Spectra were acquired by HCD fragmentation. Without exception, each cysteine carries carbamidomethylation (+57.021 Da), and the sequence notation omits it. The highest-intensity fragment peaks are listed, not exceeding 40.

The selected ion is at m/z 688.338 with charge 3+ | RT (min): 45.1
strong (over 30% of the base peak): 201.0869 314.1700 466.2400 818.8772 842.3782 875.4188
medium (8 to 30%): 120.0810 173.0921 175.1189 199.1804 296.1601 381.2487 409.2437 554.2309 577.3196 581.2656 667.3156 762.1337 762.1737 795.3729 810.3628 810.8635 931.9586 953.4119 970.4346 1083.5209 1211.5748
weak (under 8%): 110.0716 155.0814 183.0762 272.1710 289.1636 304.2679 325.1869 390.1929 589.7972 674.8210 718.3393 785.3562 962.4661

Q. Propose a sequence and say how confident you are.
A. EALISNSHQLQGGFDGYAR (99%)

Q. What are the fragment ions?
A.
* 175.1189 = y1
* 466.2400 = y4
* 581.2656 = y5
* 785.3562 = y7
* 842.3782 = y8
* 970.4346 = y9
* 1083.5209 = y10
* 1211.5748 = y11
* 674.8210 = y12++
* 718.3393 = y13++
* 818.8772 = y15++
* 875.4188 = y16++
* 931.9586 = y17++
* 201.0869 = b2
* 314.1700 = b3
* 953.4119 = y9-NH3
* 810.3628 = y15-NH3++
* 183.0762 = b2-H2O
* 296.1601 = b3-H2O
* 409.2437 = b4-H2O
* 962.4661 = b9-H2O
* 173.0921 = a2
* 110.0716 = immonium H
* 120.0810 = immonium F
* 810.8635 = y15-NH3++ M+1

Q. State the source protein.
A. Transcription factor Maf (MAF, O75444), residues 115 to 133.

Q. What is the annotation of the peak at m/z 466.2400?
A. The peak at m/z 466.2400 belongs to y4, i.e. the last 4 residues (GYAR), charge 1+.

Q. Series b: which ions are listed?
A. b2 and b3.